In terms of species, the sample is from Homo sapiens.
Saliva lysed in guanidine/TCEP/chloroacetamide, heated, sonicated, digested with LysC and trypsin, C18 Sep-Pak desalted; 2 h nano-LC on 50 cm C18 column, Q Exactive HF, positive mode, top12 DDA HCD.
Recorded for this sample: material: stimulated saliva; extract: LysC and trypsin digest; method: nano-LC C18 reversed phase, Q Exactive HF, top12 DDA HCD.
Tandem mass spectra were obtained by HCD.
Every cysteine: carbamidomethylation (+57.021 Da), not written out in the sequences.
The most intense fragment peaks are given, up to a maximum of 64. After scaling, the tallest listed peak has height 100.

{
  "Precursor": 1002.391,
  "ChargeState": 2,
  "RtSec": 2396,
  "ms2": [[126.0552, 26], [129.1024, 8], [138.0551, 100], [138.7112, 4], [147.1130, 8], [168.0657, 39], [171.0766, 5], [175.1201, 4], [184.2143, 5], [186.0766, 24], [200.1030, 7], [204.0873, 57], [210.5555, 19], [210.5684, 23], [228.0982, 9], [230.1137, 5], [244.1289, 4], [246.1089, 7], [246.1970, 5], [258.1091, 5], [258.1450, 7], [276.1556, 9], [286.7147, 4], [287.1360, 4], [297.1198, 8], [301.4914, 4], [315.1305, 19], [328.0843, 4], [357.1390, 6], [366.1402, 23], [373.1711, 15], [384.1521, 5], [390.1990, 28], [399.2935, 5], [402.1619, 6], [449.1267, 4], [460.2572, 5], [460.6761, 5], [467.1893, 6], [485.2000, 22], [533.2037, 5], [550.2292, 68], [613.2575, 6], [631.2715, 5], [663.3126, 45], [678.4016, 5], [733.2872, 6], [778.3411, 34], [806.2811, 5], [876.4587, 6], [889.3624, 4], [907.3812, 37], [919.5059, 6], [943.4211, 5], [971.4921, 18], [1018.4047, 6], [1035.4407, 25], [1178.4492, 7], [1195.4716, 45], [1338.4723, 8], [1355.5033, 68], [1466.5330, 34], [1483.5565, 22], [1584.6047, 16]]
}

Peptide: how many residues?
Number of residues: 17.

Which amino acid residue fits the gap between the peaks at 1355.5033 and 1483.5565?
The distance between the peaks is 128.0532, which fits the residue mass of glutamine (Q), 128.0586.

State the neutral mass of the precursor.
It comes to 2002.767 Da, via (m/z − 1.00728) × 2.

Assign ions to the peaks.
147.1130 = y1 | 276.1556 = y2 | 390.1990 = y3 | 550.2292 = y4 | 663.3126 = y5 | 778.3411 = y6 | 907.3812 = y7 | 1035.4407 = y8 | 1195.4716 = y9 | 1355.5033 = y10 | 1483.5565 = y11 | 1584.6047 = y12 | 246.1089 = b3 | 129.1024 = y1-H2O | 258.1450 = y2-H2O | 373.1711 = y3-NH3 | 533.2037 = y4-NH3 | 1178.4492 = y9-NH3 | 1338.4723 = y10-NH3 | 1466.5330 = y11-NH3 | 228.0982 = b3-H2O | 315.1305 = b4-H2O | 402.1619 = b5-H2O | 631.2715 = b7-H2O | 230.1137 = int(TQ) | 258.1091 = int(QE) | 449.1267 = int(QCC)

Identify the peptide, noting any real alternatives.
SGTSSTQCCQEDLCNEK (prob. 0.99)

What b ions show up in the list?
b3.

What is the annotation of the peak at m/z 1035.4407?
You are looking at y8 at m/z 1035.4407, which corresponds to the last 8 residues (QEDLCNEK), charge 1+.

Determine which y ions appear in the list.
y1, y2, y3, y4, y5, y6, y7, y8, y9, y10, y11 and y12.